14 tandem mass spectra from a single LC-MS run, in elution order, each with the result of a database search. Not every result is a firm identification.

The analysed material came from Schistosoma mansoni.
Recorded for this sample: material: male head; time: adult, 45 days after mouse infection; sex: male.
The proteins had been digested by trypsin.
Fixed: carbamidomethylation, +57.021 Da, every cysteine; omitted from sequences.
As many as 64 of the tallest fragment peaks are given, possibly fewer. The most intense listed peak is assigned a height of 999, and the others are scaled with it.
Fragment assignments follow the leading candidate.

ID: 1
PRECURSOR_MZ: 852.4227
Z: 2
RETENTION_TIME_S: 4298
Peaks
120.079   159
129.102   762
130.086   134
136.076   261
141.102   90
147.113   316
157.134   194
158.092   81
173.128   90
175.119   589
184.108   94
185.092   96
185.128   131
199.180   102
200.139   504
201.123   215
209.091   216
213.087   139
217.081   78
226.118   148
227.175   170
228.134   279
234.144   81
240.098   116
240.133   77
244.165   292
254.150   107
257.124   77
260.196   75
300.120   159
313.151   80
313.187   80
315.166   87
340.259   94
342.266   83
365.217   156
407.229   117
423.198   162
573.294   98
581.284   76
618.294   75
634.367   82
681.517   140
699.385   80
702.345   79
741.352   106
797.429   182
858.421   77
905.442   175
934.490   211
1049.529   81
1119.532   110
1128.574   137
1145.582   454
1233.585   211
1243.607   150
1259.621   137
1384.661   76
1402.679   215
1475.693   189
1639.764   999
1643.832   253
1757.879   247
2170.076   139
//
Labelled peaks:
* 175.12 = y1 +R
* 634.37 = y5
* 797.43 = y6 +Y
* 934.49 = y7 +H
* 1145.58 = y9 +PN
* 573.29 = y9²⁺
* 1259.62 = y10 +N
* 1475.69 = y12 +SE
* 228.13 = b2 +NI
* 315.17 = b3 +S
* 158.09 = y1-NH3
* 200.14 = a2
* 120.08 = imm F
* 136.08 = imm Y
Peptide candidates:
  NISENPNHYNFVVR picked at isotope +1	99%
Elemental formula: C75H111N23O23 | Explained intensity: 29% | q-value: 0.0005 | Source protein: Phosphatidate cytidylyltransferase, mitochondrial (G4V8Y8) | Observed mass: 1702.831 Da (M+1 peak)

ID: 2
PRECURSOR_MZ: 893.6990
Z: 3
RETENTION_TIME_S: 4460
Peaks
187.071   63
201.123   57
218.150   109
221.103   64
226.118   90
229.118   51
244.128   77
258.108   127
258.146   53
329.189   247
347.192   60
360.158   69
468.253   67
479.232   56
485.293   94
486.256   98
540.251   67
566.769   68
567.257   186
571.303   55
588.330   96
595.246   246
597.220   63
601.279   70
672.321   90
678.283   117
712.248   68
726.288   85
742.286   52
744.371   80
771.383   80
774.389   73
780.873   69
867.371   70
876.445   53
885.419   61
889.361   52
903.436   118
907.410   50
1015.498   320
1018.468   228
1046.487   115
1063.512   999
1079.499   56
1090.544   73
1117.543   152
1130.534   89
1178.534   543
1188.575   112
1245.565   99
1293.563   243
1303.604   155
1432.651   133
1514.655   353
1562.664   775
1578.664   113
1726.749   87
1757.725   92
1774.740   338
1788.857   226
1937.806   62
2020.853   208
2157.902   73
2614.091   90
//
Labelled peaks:
* 485.29 = y4
* 1063.51 = y9
* 1178.53 = y10 +N[+0.9840]
* 1293.56 = y11 +D
* 1562.66 = y14 +GPD
* 1774.74 = y16 +PD
* 1937.81 = y17 +Y
* 187.07 = b2 +AD
* 258.11 = b3 +A
* 595.25 = b6 +AEH
* 742.29 = b7 +M[+15.9949]
* 744.37 = y6-NH3
* 1046.49 = y9-NH3
* 1757.73 = y16-NH3
* 2020.85 = y18-CH4SO
* 2157.90 = y19-CH4SO
* 678.28 = b7-CH4SO
Peptide candidates:
  ADAAEHM[+15.9949]YPDGPDDN[+0.9840]GNMFERPGR	90%
Elemental formula: C110H159N33O42S2 | Error: -0.4 ppm | Explained intensity: 47% | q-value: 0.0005 | Source protein: Cytochrome C1, putative (G4LZ24) | Observed mass: 2678.075 Da

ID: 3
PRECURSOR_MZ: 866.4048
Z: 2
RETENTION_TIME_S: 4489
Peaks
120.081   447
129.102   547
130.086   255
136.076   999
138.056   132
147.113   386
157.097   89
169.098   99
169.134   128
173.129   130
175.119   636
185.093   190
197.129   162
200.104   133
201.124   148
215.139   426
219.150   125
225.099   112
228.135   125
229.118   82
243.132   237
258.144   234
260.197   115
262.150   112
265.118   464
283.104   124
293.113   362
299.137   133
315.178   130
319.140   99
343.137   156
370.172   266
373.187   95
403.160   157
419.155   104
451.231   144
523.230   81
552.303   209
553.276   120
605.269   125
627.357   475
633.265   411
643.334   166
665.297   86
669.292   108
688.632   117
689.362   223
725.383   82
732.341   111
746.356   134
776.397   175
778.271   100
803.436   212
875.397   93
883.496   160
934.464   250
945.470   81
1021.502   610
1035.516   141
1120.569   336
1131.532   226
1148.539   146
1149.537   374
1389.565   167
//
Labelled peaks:
* 147.11 = y1 +K
* 552.30 = y4 +YLE
* 689.36 = y5 +H
* 776.40 = y6 +S
* 934.46 = y8 +GT
* 1021.50 = y9 +S
* 1120.57 = y10 +V
* 293.11 = b2 +YE
* 129.10 = y1-H2O
* 130.09 = y1-NH3
* 258.14 = y2-H2O
* 265.12 = a2
* 319.14 = int. GNF
* 120.08 = imm F
* 136.08 = imm Y
Peptide candidates:
  YEGNFVSGTSHYLEK picked at isotope +1	98%
Elemental formula: C78H111N19O26 | Explained intensity: 41% | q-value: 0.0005 | Observed mass: 1730.795 Da (M+1 peak)

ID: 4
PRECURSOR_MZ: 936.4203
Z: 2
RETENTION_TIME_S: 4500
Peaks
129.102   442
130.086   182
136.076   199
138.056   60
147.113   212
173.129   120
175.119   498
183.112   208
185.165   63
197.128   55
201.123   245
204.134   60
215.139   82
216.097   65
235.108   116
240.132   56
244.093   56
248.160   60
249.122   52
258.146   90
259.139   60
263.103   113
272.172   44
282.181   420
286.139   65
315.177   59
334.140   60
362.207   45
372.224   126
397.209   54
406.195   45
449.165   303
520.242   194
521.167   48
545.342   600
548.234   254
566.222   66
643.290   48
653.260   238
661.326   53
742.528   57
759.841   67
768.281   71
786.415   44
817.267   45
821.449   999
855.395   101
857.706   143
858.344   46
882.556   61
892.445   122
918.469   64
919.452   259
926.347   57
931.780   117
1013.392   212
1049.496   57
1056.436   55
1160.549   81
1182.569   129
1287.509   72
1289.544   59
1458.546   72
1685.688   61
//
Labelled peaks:
* 147.11 = y1 +K
* 204.13 = y2 +G
* 406.20 = y4 +SD
* 566.22 = y5 +C
* 653.26 = y6 +S
* 768.28 = y7 +D
* 926.35 = y9 +SA
* 1013.39 = y10 +S
* 1458.55 = y14
* 201.12 = b2 +VT
* 129.10 = y1-H2O
* 130.09 = y1-NH3
* 183.11 = b2-H2O
* 282.18 = b3-H2O
* 173.13 = a2
* 286.14 = int. LN[+0.9840]G
Peptide candidates:
  VTVLN[+0.9840]GLCSSADSCSDGK picked at isotope +1	85%
  VTVLNGLCSSADSCSDGK picked at isotope +2	5%
Elemental formula: C73H123N21O32S2 | Explained intensity: 31% | Source protein: T-cell immunomodulatory protein (A0A3Q0KUC6) | Observed mass: 1870.826 Da (M+1 peak)

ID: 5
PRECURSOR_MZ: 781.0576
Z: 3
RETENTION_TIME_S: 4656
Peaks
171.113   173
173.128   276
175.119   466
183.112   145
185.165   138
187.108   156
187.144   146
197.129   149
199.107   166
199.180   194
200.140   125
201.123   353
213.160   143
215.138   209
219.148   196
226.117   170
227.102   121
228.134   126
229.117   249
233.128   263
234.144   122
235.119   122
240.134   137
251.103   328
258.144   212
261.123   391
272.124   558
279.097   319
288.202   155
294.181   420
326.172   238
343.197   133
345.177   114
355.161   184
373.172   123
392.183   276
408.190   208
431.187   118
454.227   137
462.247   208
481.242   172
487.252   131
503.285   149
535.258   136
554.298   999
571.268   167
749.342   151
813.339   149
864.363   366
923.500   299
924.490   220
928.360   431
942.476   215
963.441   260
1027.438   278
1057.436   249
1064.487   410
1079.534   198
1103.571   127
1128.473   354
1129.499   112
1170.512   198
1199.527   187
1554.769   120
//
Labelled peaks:
* 462.25 = y4
* 923.50 = y8
* 199.11 = b2 +TP
* 571.27 = b5 +EKD
* 258.14 = y2-H2O
* 535.26 = b10-NH3²⁺
* 749.34 = b14-NH3²⁺
* 171.11 = a2
Peptide candidates:
  TPEKDPASFLSPM[+15.9949]PHVQSVEK picked at isotope +1	35%
Observed mass: 2340.151 Da (M+1 peak)

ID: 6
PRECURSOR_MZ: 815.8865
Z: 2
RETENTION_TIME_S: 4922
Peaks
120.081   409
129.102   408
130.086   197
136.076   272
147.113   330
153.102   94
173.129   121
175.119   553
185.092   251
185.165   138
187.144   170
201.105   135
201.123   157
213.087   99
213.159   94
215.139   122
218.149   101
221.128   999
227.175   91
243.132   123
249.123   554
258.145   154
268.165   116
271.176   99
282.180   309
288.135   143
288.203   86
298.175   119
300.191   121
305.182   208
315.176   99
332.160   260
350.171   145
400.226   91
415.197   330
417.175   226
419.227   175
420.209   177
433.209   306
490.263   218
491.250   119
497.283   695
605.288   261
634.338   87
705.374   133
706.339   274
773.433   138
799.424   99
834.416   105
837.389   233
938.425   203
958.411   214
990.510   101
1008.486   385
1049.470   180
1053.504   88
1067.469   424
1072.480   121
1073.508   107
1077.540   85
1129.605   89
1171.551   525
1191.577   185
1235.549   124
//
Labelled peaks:
* 147.11 = y1 +K
* 218.15 = y2 +A
* 305.18 = y3 +S
* 419.23 = y4 +N
* 490.26 = y5 +A
* 605.29 = y6 +N[+0.9840]
* 706.34 = y7 +T
* 837.39 = y8 +M
* 938.43 = y9 +T
* 1067.47 = y10 +E
* 249.12 = b2 +TF
* 350.17 = b3 +T
* 129.10 = y1-H2O
* 130.09 = y1-NH3
* 201.12 = y2-NH3
* 1049.47 = y10-H2O
* 332.16 = b3-H2O
* 433.21 = b4-H2O
* 221.13 = a2
* 187.14 = int. TI-CO
* 215.14 = int. TI
* 243.13 = int. IE
* 120.08 = imm F
Peptide candidates:
  TFTTIETMTN[+0.9840]ANSAK	60%
  TFTTIETMTNAN[+0.9840]SAK	40%
Source protein: Glucose-6-phosphate isomerase (G4VPH5) | Observed mass: 1629.758 Da

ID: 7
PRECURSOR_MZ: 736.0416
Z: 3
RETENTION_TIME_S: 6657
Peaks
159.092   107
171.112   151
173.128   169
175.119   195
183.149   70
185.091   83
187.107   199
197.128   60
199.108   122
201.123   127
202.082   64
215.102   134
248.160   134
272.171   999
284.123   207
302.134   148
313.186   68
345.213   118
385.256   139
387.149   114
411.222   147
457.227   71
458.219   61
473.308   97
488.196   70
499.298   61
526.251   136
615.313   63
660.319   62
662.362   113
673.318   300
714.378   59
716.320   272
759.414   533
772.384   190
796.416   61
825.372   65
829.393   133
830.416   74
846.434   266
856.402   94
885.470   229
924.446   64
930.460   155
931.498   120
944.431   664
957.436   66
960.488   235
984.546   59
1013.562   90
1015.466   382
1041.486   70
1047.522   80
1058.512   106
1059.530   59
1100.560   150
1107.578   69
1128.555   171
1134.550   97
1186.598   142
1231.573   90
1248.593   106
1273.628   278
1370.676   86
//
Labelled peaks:
* 248.16 = y2 +TK
* 345.21 = y3 +P
* 473.31 = y4 +K
* 716.32 = b6
* 944.43 = b8 +ID
* 1015.47 = b9 +A
* 1128.56 = b10 +L
* 1013.56 = y10-CH4SO
* 1100.56 = a10
* 714.38 = precursor-CH4SO³⁺
Peptide candidates:
  DRIDSEIDALM[+15.9949]TGALDKPTK picked at isotope +1	90%
Elemental formula: C92H157N25O35S | Explained intensity: 22% | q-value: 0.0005 | Observed mass: 2205.103 Da (M+1 peak)

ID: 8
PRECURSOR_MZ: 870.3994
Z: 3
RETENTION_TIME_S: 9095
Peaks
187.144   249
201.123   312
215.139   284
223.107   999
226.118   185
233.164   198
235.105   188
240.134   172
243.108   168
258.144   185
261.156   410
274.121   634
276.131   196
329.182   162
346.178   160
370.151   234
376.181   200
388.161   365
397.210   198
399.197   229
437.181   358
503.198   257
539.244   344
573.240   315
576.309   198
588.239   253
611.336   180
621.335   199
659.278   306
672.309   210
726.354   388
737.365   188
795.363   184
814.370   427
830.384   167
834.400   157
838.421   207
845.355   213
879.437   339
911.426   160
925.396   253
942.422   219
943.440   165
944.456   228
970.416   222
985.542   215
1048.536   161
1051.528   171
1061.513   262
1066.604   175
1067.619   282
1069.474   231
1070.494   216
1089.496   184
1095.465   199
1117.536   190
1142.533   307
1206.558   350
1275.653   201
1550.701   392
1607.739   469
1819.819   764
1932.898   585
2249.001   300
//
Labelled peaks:
* 261.16 = y2 +NK
* 376.18 = y3 +D
* 539.24 = y4 +Y
* 814.37 = y6 +FQ
* 942.42 = y7 +Q
* 1142.53 = y9 +SI
* 437.18 = b3 +SYW
* 1095.47 = b9
* 925.40 = y7-NH3
* 223.11 = a2
* 329.18 = int. QSI
Peptide candidates:
  SYWASFSHEPFQSIQFQYDNK	90%
Elemental formula: C122H161N29O36 | Error: +4.0 ppm | Explained intensity: 22% | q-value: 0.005 | Source protein: Antigen Sm21.7 (SM21.7, P32070) | Observed mass: 2608.176 Da | Peptide ends: one end was not made by the enzyme

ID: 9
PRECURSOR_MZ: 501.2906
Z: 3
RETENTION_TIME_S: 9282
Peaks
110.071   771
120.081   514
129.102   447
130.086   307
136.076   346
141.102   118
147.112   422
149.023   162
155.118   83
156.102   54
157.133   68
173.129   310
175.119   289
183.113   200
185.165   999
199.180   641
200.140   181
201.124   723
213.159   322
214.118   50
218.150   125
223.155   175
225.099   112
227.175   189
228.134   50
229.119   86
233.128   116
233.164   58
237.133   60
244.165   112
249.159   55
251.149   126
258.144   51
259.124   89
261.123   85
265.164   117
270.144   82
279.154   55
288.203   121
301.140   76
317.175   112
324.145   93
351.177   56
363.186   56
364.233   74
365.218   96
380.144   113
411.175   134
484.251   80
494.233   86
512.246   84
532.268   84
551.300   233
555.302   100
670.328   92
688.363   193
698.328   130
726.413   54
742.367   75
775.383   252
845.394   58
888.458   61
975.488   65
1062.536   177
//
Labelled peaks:
* 147.11 = y1 +K
* 218.15 = y2 +A
* 365.22 = y3 +F
* 183.11 = y3²⁺
* 551.30 = y4 +W
* 688.36 = y5 +H
* 775.38 = y6 +S
* 1062.54 = y9 +SSL
* 213.16 = b2 +VI
* 129.10 = y1-H2O
* 130.09 = y1-NH3
* 200.14 = y2-H2O
* 201.12 = y2-NH3
* 185.17 = a2
* 199.18 = int. II-CO
* 225.10 = int. SH
* 227.18 = int. II
* 324.15 = int. HW
* 411.18 = int. SHW
* 110.07 = imm H
* 120.08 = imm F
Peptide candidates:
  VIILSSLSHWFAK picked at isotope +1	99%
Elemental formula: C73H113N17O17 | Explained intensity: 62% | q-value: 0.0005 | Source protein: Retinol dehydrogenase 12 (A0A5K4F5X6) | Observed mass: 1500.850 Da (M+1 peak)

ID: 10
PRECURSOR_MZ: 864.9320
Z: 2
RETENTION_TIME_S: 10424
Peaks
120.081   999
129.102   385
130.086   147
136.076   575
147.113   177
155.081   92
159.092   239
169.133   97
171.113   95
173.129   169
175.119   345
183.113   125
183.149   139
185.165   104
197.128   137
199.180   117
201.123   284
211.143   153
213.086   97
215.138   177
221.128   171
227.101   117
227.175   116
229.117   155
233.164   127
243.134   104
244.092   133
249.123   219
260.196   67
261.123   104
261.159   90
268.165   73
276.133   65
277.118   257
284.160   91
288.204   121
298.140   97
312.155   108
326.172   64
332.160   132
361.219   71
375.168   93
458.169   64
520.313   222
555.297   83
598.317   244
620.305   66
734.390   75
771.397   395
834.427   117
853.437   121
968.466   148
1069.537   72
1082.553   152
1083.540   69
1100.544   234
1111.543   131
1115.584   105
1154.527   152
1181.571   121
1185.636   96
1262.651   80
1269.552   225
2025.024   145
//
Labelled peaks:
* 175.12 = y1 +R
* 361.22 = y3 +VS
* 620.31 = y6 +GSD
* 834.43 = y8 +TL
* 277.12 = b2 +FE
* 249.12 = a2
* 120.08 = imm F
Peptide candidates:
  FEVELFETLGSDVSR picked at isotope +1	50%
  VPAYWHRDNLEAEK picked at isotope +1	5%
Observed mass: 1727.849 Da (M+1 peak)

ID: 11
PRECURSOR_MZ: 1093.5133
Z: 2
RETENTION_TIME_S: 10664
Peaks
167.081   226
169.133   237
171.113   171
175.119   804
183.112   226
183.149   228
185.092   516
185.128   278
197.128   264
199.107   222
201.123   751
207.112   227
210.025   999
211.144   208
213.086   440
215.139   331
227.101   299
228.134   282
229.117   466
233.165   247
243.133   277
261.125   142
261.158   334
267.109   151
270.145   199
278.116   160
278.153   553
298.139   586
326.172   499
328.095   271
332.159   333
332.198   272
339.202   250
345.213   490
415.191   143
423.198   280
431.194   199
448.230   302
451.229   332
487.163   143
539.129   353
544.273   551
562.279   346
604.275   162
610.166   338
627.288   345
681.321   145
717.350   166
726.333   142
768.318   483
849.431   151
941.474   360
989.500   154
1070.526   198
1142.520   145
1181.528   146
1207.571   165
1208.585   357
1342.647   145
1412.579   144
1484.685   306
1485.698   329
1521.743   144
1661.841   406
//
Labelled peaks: no assignments
Peptide candidates: not identified
Observed mass: 2185.012 Da

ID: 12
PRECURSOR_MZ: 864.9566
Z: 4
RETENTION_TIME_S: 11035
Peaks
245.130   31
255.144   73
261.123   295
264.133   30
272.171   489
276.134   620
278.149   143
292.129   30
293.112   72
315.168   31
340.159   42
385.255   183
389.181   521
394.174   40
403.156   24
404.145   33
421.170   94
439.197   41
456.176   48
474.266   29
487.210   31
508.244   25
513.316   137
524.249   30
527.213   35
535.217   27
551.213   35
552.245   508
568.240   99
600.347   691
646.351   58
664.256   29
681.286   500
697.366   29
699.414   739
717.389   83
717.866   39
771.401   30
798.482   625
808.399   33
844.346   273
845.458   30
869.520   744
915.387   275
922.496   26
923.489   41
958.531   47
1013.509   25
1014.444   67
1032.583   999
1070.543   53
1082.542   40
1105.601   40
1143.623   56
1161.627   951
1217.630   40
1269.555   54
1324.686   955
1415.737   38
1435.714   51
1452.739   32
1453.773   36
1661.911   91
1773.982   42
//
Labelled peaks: no assignments
Peptide candidates: no reliable match
Observed mass: 3455.797 Da

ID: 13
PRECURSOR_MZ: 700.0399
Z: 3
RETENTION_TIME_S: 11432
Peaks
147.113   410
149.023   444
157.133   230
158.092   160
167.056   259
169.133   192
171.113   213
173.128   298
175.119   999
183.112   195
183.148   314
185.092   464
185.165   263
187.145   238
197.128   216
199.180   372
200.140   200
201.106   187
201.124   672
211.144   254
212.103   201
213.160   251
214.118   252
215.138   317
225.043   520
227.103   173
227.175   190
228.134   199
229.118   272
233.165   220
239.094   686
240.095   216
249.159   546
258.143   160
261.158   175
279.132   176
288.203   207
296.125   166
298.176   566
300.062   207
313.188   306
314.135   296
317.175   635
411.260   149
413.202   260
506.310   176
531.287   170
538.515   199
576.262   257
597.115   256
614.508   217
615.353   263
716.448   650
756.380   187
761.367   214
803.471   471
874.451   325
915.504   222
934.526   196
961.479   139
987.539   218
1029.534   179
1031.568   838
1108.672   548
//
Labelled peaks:
* 175.12 = y1 +R
* 506.31 = y4 +FLA
* 716.45 = y6 +PL
* 803.47 = y7 +S
* 934.53 = y8 +M
* 1031.57 = y9 +P
* 158.09 = y1-NH3
* 249.16 = a2
* 296.13 = int. PSE-H2O
* 298.18 = int. LPS
* 314.14 = int. PSE
* 413.20 = int. PSEV
Peptide candidates:
  YLPSEVYITPMSPLFLAR picked at isotope +1	90%
Elemental formula: C100H153N21O26S | Explained intensity: 27% | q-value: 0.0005 | Source protein: NADH dehydrogenase [ubiquinone] 1 alpha subcomplex subunit 9, mitochondrial (A0A3Q0KK25) | Observed mass: 2097.098 Da (M+1 peak)

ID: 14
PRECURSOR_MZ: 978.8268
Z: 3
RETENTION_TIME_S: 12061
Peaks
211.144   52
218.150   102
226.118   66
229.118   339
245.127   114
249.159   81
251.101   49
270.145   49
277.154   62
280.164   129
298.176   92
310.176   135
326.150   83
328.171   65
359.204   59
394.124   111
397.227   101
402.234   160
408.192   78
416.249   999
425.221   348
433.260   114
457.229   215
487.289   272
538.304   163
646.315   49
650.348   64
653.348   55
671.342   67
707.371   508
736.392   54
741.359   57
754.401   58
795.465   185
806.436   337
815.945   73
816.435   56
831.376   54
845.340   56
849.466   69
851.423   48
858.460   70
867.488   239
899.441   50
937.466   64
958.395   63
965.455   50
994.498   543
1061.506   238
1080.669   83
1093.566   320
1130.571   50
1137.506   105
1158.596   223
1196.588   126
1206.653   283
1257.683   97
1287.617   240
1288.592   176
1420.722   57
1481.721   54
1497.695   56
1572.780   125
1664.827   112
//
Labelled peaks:
* 218.15 = y2 +AK
* 416.25 = y4 +PT
* 487.29 = y5 +A
* 650.35 = y6 +Y
* 707.37 = y7 +G
* 806.44 = y8 +V
* 937.47 = y9 +M
* 994.50 = y10 +G
* 1093.57 = y11 +V
* 1206.65 = y12 +I
* 815.95 = y16²⁺
* 229.12 = b2 +EV
* 457.23 = b4 +VE
* 653.35 = b6 +PV
* 754.40 = b7 +T
* 867.49 = b8 +I
* 1497.70 = b13
* 310.18 = b3-H2O
* 736.39 = b7-H2O
* 849.47 = b8-H2O
* 270.15 = int. APT
* 280.16 = int. PVT-H2O
* 298.18 = int. PVT
* 326.15 = int. PPM
* 328.17 = int. PMV
* 425.22 = int. PPMV
* 538.30 = int. PPMVI
Peptide candidates:
  EVVEPVTIM[+15.9949]ECPPMVIVGMVGYAPTAK picked at isotope +1	60%
  EVVEPVTIMECPPM[+15.9949]VIVGMVGYAPTAK picked at isotope +1	40%
Source protein: Putative 60s ribosomal protein L3 (A0A3Q0KFH7) | Observed mass: 2933.459 Da (M+1 peak)